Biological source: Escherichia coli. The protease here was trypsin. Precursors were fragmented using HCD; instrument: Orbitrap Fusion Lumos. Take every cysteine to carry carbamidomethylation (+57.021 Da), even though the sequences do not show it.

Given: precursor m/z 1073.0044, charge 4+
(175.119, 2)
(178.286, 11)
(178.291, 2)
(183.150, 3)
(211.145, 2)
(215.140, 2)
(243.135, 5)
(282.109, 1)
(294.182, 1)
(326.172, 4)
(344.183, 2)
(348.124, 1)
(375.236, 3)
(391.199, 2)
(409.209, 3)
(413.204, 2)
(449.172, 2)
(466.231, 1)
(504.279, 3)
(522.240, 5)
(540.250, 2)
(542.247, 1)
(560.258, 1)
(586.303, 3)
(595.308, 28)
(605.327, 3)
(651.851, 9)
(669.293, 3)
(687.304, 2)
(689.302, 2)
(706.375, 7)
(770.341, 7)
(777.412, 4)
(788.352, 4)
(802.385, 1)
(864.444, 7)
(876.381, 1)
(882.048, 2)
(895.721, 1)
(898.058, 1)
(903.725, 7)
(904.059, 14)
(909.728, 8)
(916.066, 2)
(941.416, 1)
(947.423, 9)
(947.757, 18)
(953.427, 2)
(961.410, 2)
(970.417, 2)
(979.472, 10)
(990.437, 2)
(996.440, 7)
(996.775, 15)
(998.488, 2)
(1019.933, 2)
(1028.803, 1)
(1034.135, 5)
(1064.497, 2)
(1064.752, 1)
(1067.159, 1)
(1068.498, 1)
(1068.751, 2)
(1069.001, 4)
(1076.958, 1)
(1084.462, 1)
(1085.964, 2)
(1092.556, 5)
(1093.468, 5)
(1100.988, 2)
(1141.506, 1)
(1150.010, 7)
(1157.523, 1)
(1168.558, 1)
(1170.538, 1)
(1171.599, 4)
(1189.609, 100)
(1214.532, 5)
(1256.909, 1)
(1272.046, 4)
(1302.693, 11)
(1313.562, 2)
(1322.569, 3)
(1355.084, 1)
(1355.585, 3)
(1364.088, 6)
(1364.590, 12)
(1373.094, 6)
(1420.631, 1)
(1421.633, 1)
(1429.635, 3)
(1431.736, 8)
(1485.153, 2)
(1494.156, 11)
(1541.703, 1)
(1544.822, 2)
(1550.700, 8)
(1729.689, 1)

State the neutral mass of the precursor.
4287.988 Da, calculated as (m/z − 1.00728) × 4.

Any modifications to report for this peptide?
No, nothing to report.

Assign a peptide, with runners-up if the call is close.
EPISMETPIGDDEDSHLGDFIEDTTLELPLDSATTESLR 0.98

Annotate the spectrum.
175.119	y(1)
183.150	PI-CO internal
211.145	PI internal
215.140	TL internal
243.135	IE internal
326.172	PLD internal
344.183	TLE internal
348.124	SME internal
375.236	y(3)
409.209	b(4)-H2O
413.204	PLDS internal
449.172	SMET internal
504.279	y(4)
540.250	b(5)-H2O
586.303	y(11)-H2O(2+)
595.308	y(11)(2+)
605.327	y(5)
651.851	y(12)(2+)
669.293	b(6)-H2O
687.304	b(6)
706.375	y(6)
770.341	b(7)-H2O
777.412	y(7)
788.352	b(7)
864.444	y(8)
979.472	y(9)
998.488	b(9)
1019.933	b(19)(2+)
1068.498	prec-H2O(4+)
1068.751	prec-NH3(4+)
1069.001	prec-NH3(4+) iso1
1084.462	b(20)-H2O(2+)
1092.556	y(10)
1093.468	b(20)(2+)
1150.010	b(21)(2+)
1170.538	b(11)
1171.599	y(11)-H2O
1189.609	y(11)
1214.532	b(22)(2+)
1272.046	b(23)(2+)
1302.693	y(12)
1313.562	b(24)-H2O(2+)
1322.569	b(24)(2+)
1364.088	b(25)-H2O(2+)
1364.590	b(25)-H2O(2+) iso1
1373.094	b(25)(2+)
1420.631	b(26)-H2O(2+)
1429.635	b(26)(2+)
1431.736	y(13)
1485.153	b(27)-H2O(2+)
1494.156	b(27)(2+)
1541.703	b(28)-H2O(2+)
1544.822	y(14)
1550.700	b(28)(2+)

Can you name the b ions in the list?
b6, b7, b9, b11, b19, b20, b21, b22, b23, b24, b25, b26, b27 and b28.

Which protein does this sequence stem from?
RNA polymerase sigma factor RpoD (rpoD, P00579), residues 503 to 541.

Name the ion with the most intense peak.
For m/z 1189.609, the assignment is y(11): the last 11 residues (PLDSATTESLR), charge 1+.